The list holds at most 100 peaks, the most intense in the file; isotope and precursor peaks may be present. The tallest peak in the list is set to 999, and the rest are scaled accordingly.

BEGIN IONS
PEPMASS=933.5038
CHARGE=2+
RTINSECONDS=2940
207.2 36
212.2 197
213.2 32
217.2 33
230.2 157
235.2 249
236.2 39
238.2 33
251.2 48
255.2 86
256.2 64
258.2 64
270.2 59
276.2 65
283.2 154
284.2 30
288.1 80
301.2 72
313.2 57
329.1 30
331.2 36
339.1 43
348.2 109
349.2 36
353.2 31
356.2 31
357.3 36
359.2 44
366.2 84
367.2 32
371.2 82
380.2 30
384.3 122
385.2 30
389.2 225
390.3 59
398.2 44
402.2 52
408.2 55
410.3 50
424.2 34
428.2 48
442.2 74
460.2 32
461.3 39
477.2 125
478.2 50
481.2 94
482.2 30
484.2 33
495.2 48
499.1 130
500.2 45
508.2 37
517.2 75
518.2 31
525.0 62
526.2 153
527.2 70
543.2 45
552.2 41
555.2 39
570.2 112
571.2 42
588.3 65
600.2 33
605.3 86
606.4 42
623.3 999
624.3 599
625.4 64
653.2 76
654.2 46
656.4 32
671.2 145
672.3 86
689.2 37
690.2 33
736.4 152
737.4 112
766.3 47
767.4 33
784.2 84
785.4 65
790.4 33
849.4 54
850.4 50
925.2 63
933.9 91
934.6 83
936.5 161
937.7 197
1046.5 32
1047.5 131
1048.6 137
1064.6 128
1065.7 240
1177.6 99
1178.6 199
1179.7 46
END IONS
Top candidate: AGTATDATIQSLLPHLEK (confidence 99%)
Modified residues: none
Chemical formula: C81H136N22O28
Theoretical neutral mass: 1864.9894 Da
Share of listed intensity explained: 45%
Protein: 6-phosphogluconate dehydrogenase, NADP(+)-dependent, decarboxylating (gndA, P80859)
Taxon: Bacillus subtilis
Residues the ladder does not order: A1-T3, E17-K18
Ions assigned: b3-H2O+ 212.2 | b3+ 230.2 | y2+ 276.2 | b4-H2O+ 283.2 | b4+ 301.2 | y3-H2O+ 371.2 | b5-H2O+ 384.3 | b5-H2O+ M+1 385.2 | y3+ 389.2 | y3+ M+1 390.3 | b5+ 402.2 | b6-H2O+ 499.1 | b6-H2O+ M+1 500.2 | y4-H2O+ 508.2 | b6+ 517.2 | b6+ M+1 518.2 | y4+ 526.2 | y4+ M+1 527.2 | b7-H2O+ 570.2 | b7-H2O+ M+1 571.2 | b7+ 588.3 | y5-H2O+ 605.3 | y5+ 623.3 | b8-H2O+ 671.2 | b8+ 689.2 | y6+ 736.4 | y7+ 849.4 | y8+ 936.5 | y9-H2O+ 1046.5 | y9-NH3+ 1047.5 | y9+ 1064.6 | y10+ 1177.6

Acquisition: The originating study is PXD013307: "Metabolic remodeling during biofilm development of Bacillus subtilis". The sample was obtained from Bacillus subtilis subsp. subtilis NCIB 3610 = ATCC 6051 = DSM 10. Conditions of this sample: strain: NCIB 3610; material: pellicle biofilm cells; time: 28 h. Protein cleavage by trypsin. Fragmentation type: HCD. Fragment tolerance: 0.5 m/z.